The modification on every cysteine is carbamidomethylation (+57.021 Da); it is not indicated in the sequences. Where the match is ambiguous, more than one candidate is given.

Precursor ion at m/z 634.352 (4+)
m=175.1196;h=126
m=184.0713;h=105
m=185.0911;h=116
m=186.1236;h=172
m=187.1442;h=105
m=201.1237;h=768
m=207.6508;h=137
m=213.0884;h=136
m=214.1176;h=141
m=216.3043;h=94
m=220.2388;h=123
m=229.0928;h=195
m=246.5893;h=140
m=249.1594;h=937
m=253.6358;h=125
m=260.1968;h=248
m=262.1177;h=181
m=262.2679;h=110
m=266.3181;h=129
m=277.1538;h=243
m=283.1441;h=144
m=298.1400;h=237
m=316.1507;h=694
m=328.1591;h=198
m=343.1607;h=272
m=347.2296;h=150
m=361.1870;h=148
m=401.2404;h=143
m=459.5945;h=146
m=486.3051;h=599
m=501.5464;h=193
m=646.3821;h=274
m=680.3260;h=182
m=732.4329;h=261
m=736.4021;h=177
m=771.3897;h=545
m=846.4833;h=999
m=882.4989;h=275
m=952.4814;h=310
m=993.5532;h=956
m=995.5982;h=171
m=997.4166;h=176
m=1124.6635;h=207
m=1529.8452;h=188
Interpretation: ISDILNDINNVSLQLHVKEELK, probability 90%
Explained intensity: 31%
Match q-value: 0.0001
From protein: Serine hydroxymethyltransferase (glyA, P56089)
Measured neutral mass: 2533.379 Da
Ion assignments: y2 (260.20), y5 (646.38), y7 (882.50), y8 (995.60), b2 (201.12), b3 (316.15), b7 (771.39), b3-H2O (298.14), int NNV (328.16), int LND (343.16)

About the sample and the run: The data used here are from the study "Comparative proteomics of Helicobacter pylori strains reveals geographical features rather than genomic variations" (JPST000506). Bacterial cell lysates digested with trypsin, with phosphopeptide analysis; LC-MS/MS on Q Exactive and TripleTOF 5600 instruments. The sample: organism: Helicobacter pylori. The digesting enzyme was trypsin.